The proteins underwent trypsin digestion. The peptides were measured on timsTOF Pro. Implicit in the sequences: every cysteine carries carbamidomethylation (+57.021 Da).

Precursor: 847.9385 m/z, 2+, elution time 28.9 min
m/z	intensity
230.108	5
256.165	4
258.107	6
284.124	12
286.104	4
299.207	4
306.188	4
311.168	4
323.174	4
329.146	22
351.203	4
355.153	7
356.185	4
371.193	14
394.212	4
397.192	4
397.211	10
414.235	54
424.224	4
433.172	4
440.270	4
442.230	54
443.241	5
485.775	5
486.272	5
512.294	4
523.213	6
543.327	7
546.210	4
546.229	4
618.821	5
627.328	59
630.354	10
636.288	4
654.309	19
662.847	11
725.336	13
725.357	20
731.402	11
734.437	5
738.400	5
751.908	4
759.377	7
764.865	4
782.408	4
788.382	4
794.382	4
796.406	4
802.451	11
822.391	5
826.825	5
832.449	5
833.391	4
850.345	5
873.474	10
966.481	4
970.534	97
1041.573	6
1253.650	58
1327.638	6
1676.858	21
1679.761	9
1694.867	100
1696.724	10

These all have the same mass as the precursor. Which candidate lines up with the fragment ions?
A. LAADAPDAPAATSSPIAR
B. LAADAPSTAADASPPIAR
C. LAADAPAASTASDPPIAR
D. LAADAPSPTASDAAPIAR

(A)
Tally of matched b and y ions: 17 for A, 6 for B, 6 for C and 6 for D.

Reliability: 99%
Ions assigned:
256.165,b3
258.107,internal-AAD
284.124,internal-DAP
329.146,internal-AADA
371.193,b4
414.235,a5
424.224,b5-H2O
442.230,b5
485.775,y10^2
486.272,y10^2+i
543.327,y5
618.821,y13-NH3^2
627.328,y13^2
630.354,y6
636.288,b7-H2O
654.309,b7
662.847,y14^2
725.357,b8
731.402,y7
802.451,y8
822.391,b9
873.474,y9
970.534,y10
1041.573,y11
1253.650,y13
1694.867,precursor